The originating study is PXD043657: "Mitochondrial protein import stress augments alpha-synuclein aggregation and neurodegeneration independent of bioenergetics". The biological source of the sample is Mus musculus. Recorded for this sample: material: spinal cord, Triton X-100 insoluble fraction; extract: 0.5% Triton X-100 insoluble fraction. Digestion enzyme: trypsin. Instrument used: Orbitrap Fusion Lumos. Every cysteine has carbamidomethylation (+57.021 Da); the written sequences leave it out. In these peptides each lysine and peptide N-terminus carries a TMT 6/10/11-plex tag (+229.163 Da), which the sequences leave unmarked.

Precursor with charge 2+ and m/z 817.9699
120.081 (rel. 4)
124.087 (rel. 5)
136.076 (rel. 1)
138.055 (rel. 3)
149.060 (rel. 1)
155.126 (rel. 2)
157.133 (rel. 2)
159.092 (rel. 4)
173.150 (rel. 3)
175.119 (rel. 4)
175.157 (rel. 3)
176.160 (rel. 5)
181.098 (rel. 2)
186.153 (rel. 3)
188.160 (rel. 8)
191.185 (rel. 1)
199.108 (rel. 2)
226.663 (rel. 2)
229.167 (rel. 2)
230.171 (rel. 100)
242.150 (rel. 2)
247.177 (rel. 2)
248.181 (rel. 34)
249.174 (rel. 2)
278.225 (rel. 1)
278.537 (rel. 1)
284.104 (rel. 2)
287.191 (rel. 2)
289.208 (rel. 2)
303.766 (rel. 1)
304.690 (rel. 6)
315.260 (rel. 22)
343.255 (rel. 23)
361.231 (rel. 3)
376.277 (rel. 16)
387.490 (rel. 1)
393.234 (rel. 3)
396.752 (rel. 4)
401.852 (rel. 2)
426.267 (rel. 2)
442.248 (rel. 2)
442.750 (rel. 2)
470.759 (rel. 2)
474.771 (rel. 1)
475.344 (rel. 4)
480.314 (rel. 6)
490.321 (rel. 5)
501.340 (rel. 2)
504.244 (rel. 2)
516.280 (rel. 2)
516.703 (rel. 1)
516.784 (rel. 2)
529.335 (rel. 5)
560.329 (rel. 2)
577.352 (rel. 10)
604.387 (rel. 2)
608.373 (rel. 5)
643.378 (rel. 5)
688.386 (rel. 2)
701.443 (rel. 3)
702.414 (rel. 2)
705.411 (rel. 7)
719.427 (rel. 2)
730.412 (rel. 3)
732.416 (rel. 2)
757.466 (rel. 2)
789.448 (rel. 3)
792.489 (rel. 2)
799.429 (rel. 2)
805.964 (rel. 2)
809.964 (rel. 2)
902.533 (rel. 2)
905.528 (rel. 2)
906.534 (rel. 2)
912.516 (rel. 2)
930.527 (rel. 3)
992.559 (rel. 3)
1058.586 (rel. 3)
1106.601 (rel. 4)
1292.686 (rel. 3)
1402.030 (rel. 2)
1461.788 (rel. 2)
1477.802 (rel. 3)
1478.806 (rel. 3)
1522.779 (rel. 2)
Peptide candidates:
- IWNSSLQSNK (prob. 0.99)
Formula: C67[13C]8H121N17[15N]2O21 | Theoretical neutral mass: 1633.9194 Da | Mass error: +3.6 ppm | Intensity explained: 56% | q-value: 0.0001 | Protein: Carnitine O-acetyltransferase (Crat, P47934) | Residues: 236-245 | Protein's organism: Mus musculus | Observed mass: 1633.925 Da | Residues the ladder does not order: S5-L6
Fragment assignments: imm W (159.092); tag ion (230.171); a1 (315.260); b1 (343.255); y1 (376.277); y2 (490.321); a2 (501.340); b2 (529.335); y3-NH3 (560.329); y3 (577.352); b3 (643.378); y4-NH3 (688.386); a4 (702.414); y4 (705.411); b4 (730.412); b5-H2O (799.429); a6 (902.533); y6 (905.528); y6 iso1 (906.534); b6-H2O (912.516); b6 (930.527); y7 (992.559); b7 (1058.586); y8 (1106.601); y9 (1292.686)